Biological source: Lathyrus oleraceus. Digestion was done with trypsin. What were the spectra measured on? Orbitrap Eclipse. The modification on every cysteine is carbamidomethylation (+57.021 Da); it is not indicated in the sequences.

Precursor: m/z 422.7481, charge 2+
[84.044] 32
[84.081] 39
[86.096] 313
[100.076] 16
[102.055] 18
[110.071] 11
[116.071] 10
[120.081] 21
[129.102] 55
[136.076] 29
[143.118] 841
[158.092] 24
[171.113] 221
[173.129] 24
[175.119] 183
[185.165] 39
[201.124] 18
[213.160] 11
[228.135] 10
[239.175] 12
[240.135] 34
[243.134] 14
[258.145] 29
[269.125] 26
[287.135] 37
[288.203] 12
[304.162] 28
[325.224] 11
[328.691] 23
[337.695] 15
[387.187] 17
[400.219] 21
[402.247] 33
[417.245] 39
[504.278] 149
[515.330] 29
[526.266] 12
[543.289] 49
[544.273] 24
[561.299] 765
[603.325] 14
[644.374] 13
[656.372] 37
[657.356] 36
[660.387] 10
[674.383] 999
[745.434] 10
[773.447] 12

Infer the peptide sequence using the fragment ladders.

For the precursor at m/z 422.7481 in charge state 2+, the neutral mass is 843.482 Da.

y ladder (C-terminus first), start = water + proton (19.018):
y1 175.119: +156.101 = R
y2 304.162: +129.043 = E
y3 417.245: +113.083 = L/I
y4 504.278: +87.033 = S
y5 561.299: +57.021 = G
y6 674.383: +113.084 = L/I
y7 773.447: +99.064 = V
Final y -> MH+: 71.04 = A

The peptide AVLGSLER is the match, with a theoretical mass of 843.481 Da. The mass differences alone cannot distinguish L from I.

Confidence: 0.99
Peak labels:
- E-18 immonium, 84.044
- L/I immonium, 86.096
- E immonium, 102.055
- a2, 143.118
- y1-17, 158.092
- b2, 171.113
- int(SL-28), 173.129
- y1, 175.119
- int(VL-28), 185.165
- int(SL), 201.124
- int(VL), 213.160
- int(LGS-18), 240.135
- int(LE), 243.134
- int(LGS), 258.145
- y2-17, 287.135
- y2, 304.162
- y6-18^2, 328.691
- y6^2, 337.695
- int(GSLE), 387.187
- y3-17, 400.219
- y3, 417.245
- y4, 504.278
- y5-18, 543.289
- y5-17, 544.273
- y5, 561.299
- y6-18, 656.372
- y6-17, 657.356
- y6, 674.383
- y7, 773.447